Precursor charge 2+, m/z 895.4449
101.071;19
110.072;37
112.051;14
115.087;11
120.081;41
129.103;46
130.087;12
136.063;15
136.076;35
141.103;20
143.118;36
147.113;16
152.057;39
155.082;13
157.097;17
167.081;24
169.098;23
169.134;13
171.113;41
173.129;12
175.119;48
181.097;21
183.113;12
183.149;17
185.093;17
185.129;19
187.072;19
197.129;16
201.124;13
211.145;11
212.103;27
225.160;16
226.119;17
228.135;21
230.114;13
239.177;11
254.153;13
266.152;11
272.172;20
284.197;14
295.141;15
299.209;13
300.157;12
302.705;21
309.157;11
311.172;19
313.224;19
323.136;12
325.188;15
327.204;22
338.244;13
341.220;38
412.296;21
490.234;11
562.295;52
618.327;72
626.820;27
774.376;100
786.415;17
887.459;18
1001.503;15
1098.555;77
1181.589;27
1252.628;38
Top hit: GILGVAT(+79.97)PNLPDTTGQR
Estimated probability: 99%
Mass error: -1.1 ppm; Matched intensity: 40%; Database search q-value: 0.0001; Protein match: Nudix hydrolase domain-containing protein (NCU07889, Q7SB05); Organism: Neurospora crassa; Observed mass: 1788.875 Da
Explained peaks:
- 101.071: imm(Q)
- 143.118: a(2)
- 171.113: b(2)
- 175.119: y(1)
- 228.135: internal GVA
- 284.197: b(3)
- 313.224: a(4)
- 325.188: internal PNL
- 341.220: b(4)
- 562.295: y(5)
- 626.820: y(12)-H3PO4++
- 774.376: y(7)
- 887.459: y(8)
- 1001.503: y(9)
- 1098.555: y(10)
- 1181.589: y(11)-H3PO4
- 1252.628: y(12)-H3PO4

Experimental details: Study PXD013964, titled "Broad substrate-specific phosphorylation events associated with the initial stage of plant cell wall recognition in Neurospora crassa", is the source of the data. Sample species: Neurospora crassa. Sample details: strain: FGSC 2489; genotype: wild type; medium: Vogel's salts, pre-grown on 2% sucrose; treatment: D-xylose; dose: 2 mM; time: 2 minute; extract: IMAC phosphopeptide enrichment. Proteins were proteolysed with trypsin. Run on Q Exactive.